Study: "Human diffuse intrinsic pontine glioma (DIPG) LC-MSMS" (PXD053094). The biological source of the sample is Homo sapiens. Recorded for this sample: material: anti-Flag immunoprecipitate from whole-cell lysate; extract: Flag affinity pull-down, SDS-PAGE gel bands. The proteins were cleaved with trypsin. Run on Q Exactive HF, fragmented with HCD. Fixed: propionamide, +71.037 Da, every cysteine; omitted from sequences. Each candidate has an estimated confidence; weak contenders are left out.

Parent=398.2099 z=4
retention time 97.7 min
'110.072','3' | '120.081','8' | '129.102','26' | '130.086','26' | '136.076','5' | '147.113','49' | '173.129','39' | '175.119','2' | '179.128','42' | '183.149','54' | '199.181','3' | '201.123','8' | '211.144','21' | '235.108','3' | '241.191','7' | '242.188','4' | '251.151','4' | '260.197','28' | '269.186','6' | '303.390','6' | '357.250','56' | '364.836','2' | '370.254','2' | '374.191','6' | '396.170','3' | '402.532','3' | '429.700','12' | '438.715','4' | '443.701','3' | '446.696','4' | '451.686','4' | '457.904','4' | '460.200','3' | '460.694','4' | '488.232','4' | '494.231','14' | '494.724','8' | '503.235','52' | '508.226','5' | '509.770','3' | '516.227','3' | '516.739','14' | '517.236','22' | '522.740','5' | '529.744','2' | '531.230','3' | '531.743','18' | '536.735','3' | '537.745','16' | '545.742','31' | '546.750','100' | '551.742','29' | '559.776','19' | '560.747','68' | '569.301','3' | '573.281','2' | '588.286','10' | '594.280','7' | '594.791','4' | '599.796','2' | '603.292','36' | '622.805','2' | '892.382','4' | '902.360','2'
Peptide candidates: unknown
Observed mass: 1588.810 Da